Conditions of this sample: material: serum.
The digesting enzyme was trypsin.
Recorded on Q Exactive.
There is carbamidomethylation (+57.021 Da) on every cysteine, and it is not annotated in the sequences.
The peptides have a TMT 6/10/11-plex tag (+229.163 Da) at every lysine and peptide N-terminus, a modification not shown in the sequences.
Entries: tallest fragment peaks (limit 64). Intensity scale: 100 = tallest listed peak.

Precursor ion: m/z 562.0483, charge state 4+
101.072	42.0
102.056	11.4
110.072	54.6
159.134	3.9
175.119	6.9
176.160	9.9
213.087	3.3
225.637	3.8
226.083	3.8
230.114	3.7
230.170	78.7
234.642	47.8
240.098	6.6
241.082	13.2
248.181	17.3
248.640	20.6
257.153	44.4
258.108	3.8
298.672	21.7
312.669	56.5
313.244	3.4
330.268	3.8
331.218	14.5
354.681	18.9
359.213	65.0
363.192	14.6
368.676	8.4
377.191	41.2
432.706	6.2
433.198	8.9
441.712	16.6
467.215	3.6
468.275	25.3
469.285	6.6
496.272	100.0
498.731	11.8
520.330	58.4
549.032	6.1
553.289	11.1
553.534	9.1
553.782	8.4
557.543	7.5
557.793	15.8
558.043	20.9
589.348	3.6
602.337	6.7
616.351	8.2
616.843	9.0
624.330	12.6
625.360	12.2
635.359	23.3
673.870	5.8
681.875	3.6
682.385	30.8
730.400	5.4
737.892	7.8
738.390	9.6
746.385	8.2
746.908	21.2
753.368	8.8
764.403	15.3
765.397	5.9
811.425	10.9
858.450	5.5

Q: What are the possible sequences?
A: {"EHQEENQKEN[+0.9840]KGS": "99%"}

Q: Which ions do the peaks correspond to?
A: Q immonium = 101.07; E immonium = 102.06; H immonium = 110.07; internal QE-28 = 230.11; tag ion = 230.17; internal QE-18 = 240.10; b2^2 = 248.64; internal QE = 258.11; b3^2 = 312.67; a1 = 331.22; b1 = 359.21; b4-17^2 = 368.68; b4^2 = 377.19; b5-18^2 = 432.71; b5-17^2 = 433.20; b5^2 = 441.71; a2 = 468.28; b2 = 496.27; b6^2 = 498.73; y3 = 520.33; precursor-18^4 = 557.54; precursor-17^4 = 557.79; precursor-17^4+i = 558.04; internal KEN[+0.9840] = 602.34; y7-18^2 = 616.35; y7-17^2 = 616.84; b3 = 624.33; y7^2 = 625.36; y4 = 635.36; y8-17^2 = 673.87; y8^2 = 682.39; y9-18^2 = 737.89; y9-17^2 = 738.39; y5-18 = 746.39; y9^2 = 746.91; b4 = 753.37; y5 = 764.40; y10^2 = 811.43